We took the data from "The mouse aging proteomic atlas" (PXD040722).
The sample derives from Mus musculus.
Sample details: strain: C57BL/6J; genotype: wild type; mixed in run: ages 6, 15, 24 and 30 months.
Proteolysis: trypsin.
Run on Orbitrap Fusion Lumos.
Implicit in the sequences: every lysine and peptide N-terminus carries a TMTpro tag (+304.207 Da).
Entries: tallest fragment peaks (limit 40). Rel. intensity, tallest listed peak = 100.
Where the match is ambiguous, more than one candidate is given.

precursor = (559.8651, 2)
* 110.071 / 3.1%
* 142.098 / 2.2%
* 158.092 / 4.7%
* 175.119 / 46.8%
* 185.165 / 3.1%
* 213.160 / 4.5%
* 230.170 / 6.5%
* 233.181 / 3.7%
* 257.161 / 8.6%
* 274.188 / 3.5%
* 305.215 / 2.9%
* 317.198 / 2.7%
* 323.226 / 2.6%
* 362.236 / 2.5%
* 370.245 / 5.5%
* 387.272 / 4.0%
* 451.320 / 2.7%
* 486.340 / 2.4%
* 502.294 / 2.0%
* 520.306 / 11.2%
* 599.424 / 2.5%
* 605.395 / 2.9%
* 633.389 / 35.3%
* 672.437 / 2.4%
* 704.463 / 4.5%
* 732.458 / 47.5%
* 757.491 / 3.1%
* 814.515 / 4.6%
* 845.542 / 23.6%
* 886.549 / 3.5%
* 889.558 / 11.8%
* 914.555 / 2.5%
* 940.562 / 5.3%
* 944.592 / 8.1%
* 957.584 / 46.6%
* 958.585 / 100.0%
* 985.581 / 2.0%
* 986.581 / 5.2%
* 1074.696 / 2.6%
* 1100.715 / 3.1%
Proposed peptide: GGTLVLVR
Estimated probability: 99%
Runners-up: -
PTMs: only the fixed ones; Elemental formula: C44[13C]7H92N12[15N]2O13; Calculated mass: 1117.7144 Da; Share of listed intensity explained: 50%; Bond coverage: 6 of 7; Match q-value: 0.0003; Neutral mass: 1117.716 Da
Fragment assignments: y1-17 158.092, y1 175.119, internal LV-28 185.165, internal LV 213.160, y2-17 257.161, y2 274.188, cleaved tag 305.215, b1 362.236, y3-17 370.245, y3 387.272, y4 486.340, b3-18 502.294, b3 520.306, y5 599.424, a4 605.395, b4 633.389, a5 704.463, b5 732.458, y7 757.491, b6 845.542